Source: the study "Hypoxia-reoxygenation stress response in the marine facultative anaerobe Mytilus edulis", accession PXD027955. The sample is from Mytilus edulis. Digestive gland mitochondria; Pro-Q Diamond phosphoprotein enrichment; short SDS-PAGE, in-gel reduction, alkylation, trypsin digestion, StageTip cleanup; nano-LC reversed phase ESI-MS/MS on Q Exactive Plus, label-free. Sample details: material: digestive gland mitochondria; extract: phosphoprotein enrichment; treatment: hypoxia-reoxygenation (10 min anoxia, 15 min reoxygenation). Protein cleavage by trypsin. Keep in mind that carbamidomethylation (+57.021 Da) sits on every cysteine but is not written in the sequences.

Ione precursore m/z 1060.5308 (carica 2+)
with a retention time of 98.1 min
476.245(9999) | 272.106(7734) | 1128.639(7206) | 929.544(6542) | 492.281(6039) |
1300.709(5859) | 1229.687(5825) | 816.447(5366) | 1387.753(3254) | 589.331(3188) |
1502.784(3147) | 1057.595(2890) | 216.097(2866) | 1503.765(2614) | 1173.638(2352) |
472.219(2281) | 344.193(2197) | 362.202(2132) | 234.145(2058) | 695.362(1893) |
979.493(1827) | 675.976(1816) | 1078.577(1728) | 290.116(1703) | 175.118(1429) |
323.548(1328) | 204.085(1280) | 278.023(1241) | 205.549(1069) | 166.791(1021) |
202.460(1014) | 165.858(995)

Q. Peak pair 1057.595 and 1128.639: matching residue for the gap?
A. Measured gap 71.044 versus residue mass 71.037: a match to alanine (A).

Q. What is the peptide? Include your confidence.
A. ASMLNTDSATAQLNLINQSK - almost certain, 99%

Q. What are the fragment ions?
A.
* 234.145 = y2
* 362.202 = y3
* 476.245 = y4
* 589.331 = y5
* 816.447 = y7
* 929.544 = y8
* 1057.595 = y9
* 1128.639 = y10
* 1229.687 = y11
* 1300.709 = y12
* 1387.753 = y13
* 1502.784 = y14
* 290.116 = b3
* 344.193 = y3-H2O
* 272.106 = b3-H2O
* 216.097 = NT internal

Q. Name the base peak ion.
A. m/z 476.245 represents y4, namely the last 4 residues (NQSK), charge 1+.

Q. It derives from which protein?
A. TLN (MEDL_3174, A0A8S3Q0V7), residues 866 to 885.